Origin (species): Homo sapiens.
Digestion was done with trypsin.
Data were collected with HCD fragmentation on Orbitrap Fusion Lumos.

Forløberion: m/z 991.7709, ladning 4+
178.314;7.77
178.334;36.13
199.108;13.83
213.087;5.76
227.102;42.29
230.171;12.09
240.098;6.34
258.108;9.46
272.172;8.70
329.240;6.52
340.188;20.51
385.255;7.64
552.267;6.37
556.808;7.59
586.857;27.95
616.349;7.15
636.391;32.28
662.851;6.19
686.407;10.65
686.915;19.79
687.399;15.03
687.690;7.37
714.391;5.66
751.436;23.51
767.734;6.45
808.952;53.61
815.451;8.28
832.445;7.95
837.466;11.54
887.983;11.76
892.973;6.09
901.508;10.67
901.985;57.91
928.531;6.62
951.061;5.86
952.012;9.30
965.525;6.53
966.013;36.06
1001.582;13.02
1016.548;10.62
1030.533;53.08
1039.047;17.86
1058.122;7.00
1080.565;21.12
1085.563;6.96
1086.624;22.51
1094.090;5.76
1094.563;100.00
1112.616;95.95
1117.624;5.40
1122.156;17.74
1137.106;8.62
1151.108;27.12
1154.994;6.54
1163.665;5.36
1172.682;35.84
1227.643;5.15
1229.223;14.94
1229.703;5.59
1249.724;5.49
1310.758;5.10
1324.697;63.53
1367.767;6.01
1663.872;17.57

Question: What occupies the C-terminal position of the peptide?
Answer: Arginine (R).

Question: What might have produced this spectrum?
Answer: (+229.16)-VASEAQK(+229.16)VTEDGEQEQIPELPDPSLEMGILPR - 99%

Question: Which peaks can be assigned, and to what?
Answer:
int. PE-CO 199.108
int. PD 213.087
int. PE 227.102
whole tag 230.171
int. EQ-H2O 240.098
int. EQ 258.108
y2 272.172
b1 329.240
int. IPE 340.188
y3 385.255
int. PELPD 552.267
y10++ 556.808
b7++ 586.857
b4 616.349
b8++ 636.391
y12++ 662.851
y6 686.407
b9++ 686.915
b5 687.399
b10++ 751.436
b11++ 808.952
b6 815.451
y15++ 832.445
b12++ 837.466
b13-H2O++ 892.973
b13++ 901.985
y8 928.531
b14++ 966.013
b15++ 1030.533
b16-H2O++ 1085.563
b16++ 1094.563
y10 1112.616
b17++ 1151.108
y11 1227.643
y12 1324.697
y15 1663.872

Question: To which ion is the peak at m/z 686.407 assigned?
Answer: At m/z 686.407 the ion is y6, which denotes the last 6 residues (MGILPR), charge 1+.